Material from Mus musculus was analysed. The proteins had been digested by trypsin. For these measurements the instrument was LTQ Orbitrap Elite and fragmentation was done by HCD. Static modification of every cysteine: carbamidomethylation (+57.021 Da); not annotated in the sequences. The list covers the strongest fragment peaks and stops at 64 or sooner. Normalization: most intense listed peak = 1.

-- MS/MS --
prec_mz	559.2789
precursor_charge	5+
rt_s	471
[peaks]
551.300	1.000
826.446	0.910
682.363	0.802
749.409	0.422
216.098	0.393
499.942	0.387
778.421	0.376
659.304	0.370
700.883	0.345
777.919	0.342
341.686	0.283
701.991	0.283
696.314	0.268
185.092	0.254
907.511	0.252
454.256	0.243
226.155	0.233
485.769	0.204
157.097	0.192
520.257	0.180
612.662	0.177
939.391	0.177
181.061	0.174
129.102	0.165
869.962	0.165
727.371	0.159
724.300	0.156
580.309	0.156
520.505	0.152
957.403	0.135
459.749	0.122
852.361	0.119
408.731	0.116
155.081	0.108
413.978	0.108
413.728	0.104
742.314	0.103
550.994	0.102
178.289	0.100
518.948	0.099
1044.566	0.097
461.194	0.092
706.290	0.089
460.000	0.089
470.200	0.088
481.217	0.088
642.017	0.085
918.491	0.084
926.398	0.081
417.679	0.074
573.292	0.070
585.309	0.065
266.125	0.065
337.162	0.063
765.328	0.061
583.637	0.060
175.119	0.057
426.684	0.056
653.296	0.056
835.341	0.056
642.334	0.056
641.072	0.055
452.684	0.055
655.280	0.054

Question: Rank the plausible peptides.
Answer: SQAGHAGSSSSPSPGPPMKHPKPSVHSR (0.99)

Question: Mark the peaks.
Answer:
175.119 → y1
585.309 → y5
682.363 → y6
341.686 → y6²⁺
907.511 → y8
454.256 → y8²⁺
1044.566 → y9
700.883 → y12²⁺
749.409 → y13²⁺
499.942 → y13³⁺
777.919 → y14²⁺
518.948 → y14³⁺
826.446 → y15²⁺
551.300 → y15³⁺
869.962 → y16²⁺
580.309 → y16³⁺
918.491 → y17²⁺
612.662 → y17³⁺
216.098 → b2
481.217 → b5
957.403 → b11
765.328 → b9-H2O
852.361 → b10-H2O
426.684 → b10-H2O²⁺
939.391 → b11-H2O
470.200 → b11-H2O²⁺
155.081 → internal PG
157.097 → internal SP-CO
185.092 → internal SP
226.155 → internal PK
266.125 → internal AGH
337.162 → internal AGHA
778.421 → y14²⁺ 13C

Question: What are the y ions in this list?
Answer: y1, y5, y6, y8, y9, y12, y13, y14, y15, y16 and y17.